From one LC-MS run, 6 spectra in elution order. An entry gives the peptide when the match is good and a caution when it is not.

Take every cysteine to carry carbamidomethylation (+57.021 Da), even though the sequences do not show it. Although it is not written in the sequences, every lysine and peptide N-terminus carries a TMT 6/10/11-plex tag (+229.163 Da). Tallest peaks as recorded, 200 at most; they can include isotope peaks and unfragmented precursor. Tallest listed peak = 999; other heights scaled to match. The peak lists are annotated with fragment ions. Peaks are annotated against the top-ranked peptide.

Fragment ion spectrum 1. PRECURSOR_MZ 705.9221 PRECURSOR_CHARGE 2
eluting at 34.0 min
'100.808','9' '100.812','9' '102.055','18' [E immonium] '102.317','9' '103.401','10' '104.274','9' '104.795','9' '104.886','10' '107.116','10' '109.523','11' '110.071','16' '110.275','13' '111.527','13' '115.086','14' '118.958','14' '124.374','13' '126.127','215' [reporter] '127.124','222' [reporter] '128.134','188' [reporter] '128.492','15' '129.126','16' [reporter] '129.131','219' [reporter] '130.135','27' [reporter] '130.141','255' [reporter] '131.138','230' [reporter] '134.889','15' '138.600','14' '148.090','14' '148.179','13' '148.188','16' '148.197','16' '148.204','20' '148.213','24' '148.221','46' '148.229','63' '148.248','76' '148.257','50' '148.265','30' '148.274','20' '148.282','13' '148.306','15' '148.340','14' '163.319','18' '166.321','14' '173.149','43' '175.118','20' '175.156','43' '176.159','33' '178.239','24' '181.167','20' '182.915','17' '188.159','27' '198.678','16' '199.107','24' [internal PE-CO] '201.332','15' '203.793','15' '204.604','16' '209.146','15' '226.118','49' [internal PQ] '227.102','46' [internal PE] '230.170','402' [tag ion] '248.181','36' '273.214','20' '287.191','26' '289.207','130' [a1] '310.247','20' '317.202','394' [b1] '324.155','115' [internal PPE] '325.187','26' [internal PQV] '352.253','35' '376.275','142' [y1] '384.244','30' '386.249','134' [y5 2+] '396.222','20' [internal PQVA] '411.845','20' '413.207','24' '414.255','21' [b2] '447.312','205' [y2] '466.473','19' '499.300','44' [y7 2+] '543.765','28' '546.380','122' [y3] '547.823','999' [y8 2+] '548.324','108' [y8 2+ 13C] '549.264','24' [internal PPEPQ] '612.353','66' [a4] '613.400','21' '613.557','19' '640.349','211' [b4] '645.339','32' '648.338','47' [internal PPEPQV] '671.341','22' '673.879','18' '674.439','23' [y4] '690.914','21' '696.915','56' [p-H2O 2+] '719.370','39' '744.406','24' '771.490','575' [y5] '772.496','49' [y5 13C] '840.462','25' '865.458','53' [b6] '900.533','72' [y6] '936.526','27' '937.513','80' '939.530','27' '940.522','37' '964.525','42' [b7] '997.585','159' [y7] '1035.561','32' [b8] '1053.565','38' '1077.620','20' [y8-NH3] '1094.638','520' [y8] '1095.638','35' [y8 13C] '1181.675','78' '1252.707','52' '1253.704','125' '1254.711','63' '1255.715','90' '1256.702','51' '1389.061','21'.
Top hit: SPPEPQVAK 0.99
Modifications: only the fixed ones | Molecular formula: C58[13C]8H109N13[15N]2O18 | Bond coverage: 8 of 8 | Organism: Felis catus

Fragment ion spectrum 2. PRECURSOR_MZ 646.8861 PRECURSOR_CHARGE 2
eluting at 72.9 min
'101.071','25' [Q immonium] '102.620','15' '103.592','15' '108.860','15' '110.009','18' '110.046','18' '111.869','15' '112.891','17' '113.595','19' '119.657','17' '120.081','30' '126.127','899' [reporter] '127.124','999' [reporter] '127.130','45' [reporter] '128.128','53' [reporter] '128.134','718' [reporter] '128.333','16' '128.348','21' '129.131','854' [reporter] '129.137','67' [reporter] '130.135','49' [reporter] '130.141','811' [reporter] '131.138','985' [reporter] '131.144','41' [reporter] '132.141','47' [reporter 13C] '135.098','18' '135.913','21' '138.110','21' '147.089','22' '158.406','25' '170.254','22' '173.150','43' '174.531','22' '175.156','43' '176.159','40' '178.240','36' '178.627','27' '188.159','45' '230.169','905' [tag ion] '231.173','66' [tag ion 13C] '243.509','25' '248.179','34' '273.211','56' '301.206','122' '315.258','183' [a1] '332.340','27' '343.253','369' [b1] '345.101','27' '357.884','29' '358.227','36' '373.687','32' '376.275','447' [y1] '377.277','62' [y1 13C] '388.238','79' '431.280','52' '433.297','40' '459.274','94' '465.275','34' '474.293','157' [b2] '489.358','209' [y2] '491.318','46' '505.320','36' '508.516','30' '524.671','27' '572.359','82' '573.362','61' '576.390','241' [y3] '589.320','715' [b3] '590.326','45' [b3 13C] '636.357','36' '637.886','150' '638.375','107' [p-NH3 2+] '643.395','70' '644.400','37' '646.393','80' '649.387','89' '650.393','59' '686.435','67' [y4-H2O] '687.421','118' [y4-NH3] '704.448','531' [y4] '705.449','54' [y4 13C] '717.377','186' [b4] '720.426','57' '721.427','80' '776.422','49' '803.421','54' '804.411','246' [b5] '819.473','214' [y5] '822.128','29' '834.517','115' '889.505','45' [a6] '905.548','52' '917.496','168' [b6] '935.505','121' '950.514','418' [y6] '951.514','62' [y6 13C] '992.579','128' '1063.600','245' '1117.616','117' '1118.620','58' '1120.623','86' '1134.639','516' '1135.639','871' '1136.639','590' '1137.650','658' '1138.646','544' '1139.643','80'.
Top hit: LMDQSLK 0.99
Modifications: only the fixed ones | Molecular formula: C51[13C]8H103N11[15N]2O16S | Bond coverage: 6 of 6 | Organism: Felis catus
Further peaks fit a co-eluting peptide: ASALACLK, charge 2, m/z 646.40; its peaks: b2 388.238, b3 459.274, b4 572.359, b5 643.395, y3 649.387, y4 720.426, b6 803.421

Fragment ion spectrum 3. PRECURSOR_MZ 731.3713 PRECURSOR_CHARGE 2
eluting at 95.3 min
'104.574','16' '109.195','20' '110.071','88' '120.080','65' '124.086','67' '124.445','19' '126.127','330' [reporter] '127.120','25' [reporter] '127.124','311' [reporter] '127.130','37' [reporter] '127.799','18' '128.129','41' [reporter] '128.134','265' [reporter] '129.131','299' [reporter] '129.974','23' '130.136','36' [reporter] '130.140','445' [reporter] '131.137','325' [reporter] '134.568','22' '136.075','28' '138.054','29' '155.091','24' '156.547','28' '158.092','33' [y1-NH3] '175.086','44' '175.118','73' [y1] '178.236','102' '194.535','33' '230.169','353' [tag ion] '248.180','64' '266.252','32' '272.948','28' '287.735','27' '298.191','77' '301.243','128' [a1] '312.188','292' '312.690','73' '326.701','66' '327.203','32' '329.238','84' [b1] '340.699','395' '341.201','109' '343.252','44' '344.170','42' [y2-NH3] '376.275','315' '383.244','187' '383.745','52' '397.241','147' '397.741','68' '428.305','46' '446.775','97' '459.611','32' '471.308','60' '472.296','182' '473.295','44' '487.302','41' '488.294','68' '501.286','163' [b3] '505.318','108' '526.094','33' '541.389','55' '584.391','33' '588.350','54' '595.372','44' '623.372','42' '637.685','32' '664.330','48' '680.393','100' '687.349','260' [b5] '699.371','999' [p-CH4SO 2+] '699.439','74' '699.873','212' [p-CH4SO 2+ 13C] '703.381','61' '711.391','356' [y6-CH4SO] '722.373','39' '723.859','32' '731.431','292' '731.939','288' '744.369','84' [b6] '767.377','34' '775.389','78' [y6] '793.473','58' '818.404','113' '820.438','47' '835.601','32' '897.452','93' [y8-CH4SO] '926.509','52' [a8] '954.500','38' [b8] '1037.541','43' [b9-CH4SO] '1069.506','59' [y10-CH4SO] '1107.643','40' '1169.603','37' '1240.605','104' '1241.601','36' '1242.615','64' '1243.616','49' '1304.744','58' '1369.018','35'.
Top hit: VGDADGPLM(ox)WR 0.90
Modifications: oxidation on M9 | Molecular formula: C61[13C]4H101N16[15N]O19S | Bond coverage: 6 of 10 | Organism: Felis catus

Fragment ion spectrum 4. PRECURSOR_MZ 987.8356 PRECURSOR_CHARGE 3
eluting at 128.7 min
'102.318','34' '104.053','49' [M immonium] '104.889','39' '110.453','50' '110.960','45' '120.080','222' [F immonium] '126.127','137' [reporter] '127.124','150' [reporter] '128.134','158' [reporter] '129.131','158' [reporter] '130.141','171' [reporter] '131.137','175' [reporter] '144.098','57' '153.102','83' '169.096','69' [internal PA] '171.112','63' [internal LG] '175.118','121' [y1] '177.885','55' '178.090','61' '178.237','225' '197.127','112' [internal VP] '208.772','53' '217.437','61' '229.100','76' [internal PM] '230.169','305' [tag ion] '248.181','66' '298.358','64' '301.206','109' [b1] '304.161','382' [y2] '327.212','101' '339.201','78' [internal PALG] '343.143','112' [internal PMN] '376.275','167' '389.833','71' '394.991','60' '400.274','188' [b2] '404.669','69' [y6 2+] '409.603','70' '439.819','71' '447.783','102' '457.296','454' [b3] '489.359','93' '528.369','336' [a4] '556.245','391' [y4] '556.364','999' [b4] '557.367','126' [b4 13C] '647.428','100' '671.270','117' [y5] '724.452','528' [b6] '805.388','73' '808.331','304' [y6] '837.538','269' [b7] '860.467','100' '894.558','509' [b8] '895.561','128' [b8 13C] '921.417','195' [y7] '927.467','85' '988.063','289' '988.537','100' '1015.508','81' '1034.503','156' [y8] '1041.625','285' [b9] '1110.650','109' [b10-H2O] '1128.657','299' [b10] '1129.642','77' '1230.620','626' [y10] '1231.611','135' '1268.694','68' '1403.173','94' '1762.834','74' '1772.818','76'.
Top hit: AVGVPALGFSPMNCTPVLLHDHDER 0.99
Modifications: only the fixed ones | Molecular formula: C127[13C]4H206N35[15N]O38S2 | Bond coverage: 17 of 24 | Organism: Felis catus

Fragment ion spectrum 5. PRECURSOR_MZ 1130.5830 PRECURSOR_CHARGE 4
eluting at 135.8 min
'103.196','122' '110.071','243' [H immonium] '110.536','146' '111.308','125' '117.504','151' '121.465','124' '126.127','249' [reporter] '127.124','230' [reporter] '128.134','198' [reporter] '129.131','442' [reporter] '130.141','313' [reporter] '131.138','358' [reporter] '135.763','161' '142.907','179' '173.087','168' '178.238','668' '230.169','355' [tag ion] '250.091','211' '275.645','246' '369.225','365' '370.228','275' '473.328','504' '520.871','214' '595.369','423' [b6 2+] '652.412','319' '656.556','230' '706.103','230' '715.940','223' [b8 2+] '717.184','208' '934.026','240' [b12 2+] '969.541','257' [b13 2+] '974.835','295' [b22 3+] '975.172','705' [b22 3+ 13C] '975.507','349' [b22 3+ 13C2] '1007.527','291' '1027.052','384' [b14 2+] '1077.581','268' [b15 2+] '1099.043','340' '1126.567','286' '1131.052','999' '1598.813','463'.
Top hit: TYQKPIIQSEYGADTIAGFHQDPPLMFSEEYQK 0.60; else something unlisted 0.40

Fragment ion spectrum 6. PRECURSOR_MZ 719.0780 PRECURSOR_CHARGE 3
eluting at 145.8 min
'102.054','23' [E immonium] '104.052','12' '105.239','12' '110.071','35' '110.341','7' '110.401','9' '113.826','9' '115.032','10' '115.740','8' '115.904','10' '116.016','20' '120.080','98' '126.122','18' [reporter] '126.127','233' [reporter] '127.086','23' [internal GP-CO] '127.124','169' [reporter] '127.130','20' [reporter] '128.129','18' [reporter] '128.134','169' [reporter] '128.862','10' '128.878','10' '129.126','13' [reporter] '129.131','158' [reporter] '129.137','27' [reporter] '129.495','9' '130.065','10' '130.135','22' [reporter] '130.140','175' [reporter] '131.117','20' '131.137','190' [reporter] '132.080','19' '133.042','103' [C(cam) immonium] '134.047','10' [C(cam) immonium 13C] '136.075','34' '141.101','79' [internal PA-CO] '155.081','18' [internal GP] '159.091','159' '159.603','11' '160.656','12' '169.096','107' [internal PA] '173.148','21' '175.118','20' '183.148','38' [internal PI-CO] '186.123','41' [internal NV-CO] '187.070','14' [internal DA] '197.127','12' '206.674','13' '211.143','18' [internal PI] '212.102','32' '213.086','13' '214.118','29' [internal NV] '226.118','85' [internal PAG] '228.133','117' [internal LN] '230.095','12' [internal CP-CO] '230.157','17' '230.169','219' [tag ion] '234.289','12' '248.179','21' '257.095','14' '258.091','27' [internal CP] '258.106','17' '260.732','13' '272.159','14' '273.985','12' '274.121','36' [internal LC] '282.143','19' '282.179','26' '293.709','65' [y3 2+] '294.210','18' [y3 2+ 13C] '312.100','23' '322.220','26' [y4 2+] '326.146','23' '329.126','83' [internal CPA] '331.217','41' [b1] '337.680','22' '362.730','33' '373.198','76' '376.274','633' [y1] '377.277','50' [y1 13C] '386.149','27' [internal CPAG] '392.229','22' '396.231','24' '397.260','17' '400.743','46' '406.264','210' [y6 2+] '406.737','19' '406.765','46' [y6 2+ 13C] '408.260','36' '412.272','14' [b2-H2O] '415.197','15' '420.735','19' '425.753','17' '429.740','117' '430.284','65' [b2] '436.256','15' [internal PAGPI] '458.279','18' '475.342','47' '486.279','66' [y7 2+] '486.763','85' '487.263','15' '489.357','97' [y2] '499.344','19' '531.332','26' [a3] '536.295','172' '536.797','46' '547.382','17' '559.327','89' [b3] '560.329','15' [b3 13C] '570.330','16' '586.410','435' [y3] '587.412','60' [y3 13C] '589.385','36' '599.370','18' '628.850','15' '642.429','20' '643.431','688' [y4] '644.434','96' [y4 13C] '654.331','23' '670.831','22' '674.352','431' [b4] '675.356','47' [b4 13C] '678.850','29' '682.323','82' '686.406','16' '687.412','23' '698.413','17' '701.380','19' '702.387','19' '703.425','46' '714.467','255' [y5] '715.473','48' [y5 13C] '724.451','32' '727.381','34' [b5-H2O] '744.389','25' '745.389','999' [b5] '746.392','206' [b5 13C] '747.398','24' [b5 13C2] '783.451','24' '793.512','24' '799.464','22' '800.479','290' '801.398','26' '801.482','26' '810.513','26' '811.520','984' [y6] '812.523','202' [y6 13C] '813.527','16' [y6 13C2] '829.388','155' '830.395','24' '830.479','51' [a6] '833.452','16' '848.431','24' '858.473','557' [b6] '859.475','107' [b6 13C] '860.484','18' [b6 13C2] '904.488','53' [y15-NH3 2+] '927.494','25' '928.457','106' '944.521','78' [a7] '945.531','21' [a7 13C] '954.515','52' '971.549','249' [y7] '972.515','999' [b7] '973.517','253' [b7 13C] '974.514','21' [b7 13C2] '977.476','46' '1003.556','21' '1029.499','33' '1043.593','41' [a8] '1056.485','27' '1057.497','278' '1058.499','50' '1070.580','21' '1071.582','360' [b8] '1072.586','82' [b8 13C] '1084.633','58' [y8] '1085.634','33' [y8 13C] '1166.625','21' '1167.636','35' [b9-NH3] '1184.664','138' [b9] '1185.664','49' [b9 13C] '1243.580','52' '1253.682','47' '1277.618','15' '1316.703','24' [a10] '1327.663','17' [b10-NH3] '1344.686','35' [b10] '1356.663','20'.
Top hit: TVEDALNVLCPAGPIK 0.99
Modifications: only the fixed ones | Molecular formula: C90[13C]8H165N21[15N]2O28S | Bond coverage: 15 of 15

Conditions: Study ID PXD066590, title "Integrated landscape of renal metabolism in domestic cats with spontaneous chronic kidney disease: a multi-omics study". Material from Felis catus was analysed. The sample: material: kidney cortex. Protein digestion was performed with trypsin. Mass spectrometer: Orbitrap Fusion Lumos.